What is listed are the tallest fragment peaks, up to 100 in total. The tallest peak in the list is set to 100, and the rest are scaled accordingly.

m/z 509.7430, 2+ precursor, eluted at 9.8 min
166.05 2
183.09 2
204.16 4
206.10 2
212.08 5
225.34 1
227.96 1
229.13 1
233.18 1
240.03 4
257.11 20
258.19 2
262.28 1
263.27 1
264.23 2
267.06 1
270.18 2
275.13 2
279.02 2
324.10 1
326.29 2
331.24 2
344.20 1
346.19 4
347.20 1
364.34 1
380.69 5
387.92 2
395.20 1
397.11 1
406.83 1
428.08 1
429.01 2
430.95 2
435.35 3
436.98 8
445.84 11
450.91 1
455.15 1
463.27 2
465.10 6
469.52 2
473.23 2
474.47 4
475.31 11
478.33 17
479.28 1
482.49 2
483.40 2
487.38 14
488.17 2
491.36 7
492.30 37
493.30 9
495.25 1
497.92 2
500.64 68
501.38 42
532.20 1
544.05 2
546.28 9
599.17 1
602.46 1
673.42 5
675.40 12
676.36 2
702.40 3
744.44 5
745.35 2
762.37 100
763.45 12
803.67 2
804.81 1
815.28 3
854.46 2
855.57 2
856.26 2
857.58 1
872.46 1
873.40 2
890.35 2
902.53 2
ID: (cam)-AQSEAEAAGK, probability 75% or anything else, probability 25%
Interpreted peaks: {"204.16": "y2", "240.03": "b2-NH3", "257.11": "b2", "346.19": "y4", "445.84": "y9(2+)", "475.31": "y5", "500.64": "prec-H2O(2+)", "546.28": "y6", "673.42": "b6", "675.40": "y7", "676.36": "y7 13C", "762.37": "y8", "763.45": "y8 13C", "815.28": "b8", "890.35": "y9"}

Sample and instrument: Organism: Bacillus subtilis subsp. subtilis str. 168. Experimental condition: strain: 168 trp+; material: cells; extract: trypsin digest; method: LTQ Orbitrap Elite, CID. enzyme=trypsin. Method used for fragmentation: CID. Fragment tolerance: 0.5 m/z.